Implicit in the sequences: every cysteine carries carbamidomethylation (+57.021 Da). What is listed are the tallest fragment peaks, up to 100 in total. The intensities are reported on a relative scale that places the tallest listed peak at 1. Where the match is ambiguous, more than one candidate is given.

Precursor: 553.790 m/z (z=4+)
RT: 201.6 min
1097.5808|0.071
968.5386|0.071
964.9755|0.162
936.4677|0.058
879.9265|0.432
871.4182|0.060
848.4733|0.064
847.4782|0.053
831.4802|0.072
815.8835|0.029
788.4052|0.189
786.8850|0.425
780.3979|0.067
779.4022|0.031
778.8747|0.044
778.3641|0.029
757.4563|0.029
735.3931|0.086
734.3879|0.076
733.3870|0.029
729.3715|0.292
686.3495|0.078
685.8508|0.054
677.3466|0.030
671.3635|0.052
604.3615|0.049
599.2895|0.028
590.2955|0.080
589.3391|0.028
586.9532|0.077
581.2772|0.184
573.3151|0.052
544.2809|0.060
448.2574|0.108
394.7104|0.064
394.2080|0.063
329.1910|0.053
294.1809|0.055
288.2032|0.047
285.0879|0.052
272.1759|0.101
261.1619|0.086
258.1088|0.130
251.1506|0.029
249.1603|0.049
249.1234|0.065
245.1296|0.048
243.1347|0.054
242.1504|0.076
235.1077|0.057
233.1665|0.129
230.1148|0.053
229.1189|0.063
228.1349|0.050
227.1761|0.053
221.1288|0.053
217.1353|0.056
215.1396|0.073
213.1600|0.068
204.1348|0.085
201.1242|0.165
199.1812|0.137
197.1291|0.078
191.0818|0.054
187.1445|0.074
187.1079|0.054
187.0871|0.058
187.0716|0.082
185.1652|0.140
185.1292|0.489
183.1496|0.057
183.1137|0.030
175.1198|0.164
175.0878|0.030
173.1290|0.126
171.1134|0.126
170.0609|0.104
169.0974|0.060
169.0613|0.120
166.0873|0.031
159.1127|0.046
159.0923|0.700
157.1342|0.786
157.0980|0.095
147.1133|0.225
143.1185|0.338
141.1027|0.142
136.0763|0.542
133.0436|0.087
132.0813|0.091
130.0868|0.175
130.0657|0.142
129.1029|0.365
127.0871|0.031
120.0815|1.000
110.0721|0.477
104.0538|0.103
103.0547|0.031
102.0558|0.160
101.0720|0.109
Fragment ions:
120.0815,imm F
157.1342,a2
159.0923,imm W
185.1292,b2
110.0721,imm H
879.9265,y14++
786.8850,y13++
129.1029,y1-H2O
143.1185,int GL-CO
729.3715,y12++
147.1133,y1
130.0868,y1-NH3
964.9755,y16++
102.0558,imm E
185.1652,int LV-CO
171.1134,int GL
448.2574,y4
157.0980,int VG
133.0436,imm C(cam)
204.1348,y2
686.3495,y11++ M+1
586.9532,y14+++
215.1396,int LE-CO
831.4802,y7
1097.5808,y9
968.5386,y8
213.1600,int LV
871.4182,y14-NH3++
936.4677,y15++
217.1353,int PF-CO
685.8508,y11++
187.1079,y2-NH3
243.1347,int LE
228.1349,int NL
604.3615,y5
245.1296,int PF
677.3466,y11-NH3++
778.3641,y13-NH3++
Ranking:
- ALVGLWDSCLEHNLRPFGK (secure, 99%)
Molecular formula: C100H154N28O27S
Theoretical neutral mass: 2211.1259 Da
Explained intensity: 60%
Bond coverage: 14 of 18
Organism: Homo sapiens
Neutral mass: 2211.131 Da
Order not fixed by the main ion series: A1-L2, C9-L10, N13-L14, P16-F17

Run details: Taxon: Homo sapiens. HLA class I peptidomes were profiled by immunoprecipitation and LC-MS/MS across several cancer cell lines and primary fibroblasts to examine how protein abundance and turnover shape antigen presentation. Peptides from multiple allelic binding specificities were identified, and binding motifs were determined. Sample details: material: cells; extract: HLA class I bound peptides (immunoprecipitation); fraction: SCX fraction 3. Fragmentation method: HCD.